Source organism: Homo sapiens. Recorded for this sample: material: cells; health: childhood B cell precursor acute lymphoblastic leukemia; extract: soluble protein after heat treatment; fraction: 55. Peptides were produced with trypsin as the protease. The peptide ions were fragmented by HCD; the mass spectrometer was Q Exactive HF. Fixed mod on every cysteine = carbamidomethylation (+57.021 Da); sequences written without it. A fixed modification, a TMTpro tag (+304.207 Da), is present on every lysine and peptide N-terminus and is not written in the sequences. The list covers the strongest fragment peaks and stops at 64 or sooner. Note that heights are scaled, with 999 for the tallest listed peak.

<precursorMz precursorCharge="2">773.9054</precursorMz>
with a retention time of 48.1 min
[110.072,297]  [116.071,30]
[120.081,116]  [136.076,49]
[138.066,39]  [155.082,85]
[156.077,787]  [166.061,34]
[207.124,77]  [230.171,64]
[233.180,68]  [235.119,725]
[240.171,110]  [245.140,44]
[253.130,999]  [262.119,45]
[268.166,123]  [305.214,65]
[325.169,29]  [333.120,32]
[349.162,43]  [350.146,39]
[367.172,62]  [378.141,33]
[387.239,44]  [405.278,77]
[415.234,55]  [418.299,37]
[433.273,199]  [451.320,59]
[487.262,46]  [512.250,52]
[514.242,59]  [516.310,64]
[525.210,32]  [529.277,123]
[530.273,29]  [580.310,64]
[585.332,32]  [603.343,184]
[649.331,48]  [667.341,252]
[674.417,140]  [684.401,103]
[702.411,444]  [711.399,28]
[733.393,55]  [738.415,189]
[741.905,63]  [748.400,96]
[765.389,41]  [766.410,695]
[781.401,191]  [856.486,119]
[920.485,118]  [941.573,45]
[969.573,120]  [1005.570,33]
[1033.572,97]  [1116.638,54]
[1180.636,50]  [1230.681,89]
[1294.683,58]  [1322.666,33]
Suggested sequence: QM(+15.99)SVPGIFNPH (very high)
Elemental formula: C63[13C]7H108N16[15N]2O19S | Mass error: +1.8 ppm | Share of listed intensity explained: 84% | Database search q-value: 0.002 | Source protein: Exportin-1 (XPO1, O14980) | Precursor neutral mass: 1545.796 Da | Peptide ends: one end was not made by the enzyme
Fragment matches:
y2 253.130
y1 156.077
y2-H2O 235.119
b4 766.410
b4-CH4SO 702.411
imm(H) 110.072
b3 667.341
b1 433.273
y7 781.401
a4 738.415
b3-CH4SO 603.343
internal PGIFN 529.277
internal PGI 268.166
b7-CH4SO 969.573
b6-CH4SO 856.486
b6 920.485
imm(F) 120.081
b7 1033.572
b4-H2O 748.400
b9-CH4SO 1230.681
internal PG 155.082
a1 405.278
whole tag 305.214
b2-CH4SO 516.310
b2 580.310
prec-CH4SO^2 741.905
y3 367.172
y4 514.242
b9 1294.683
internal PGIF 415.234
b8-CH4SO 1116.638
b8 1180.636
b3-H2O 649.331
internal FN 262.119
y3-H2O 349.162
prec-NH3^2 765.389
y1-H2O 138.066
y3-NH3 350.146
a7 1005.570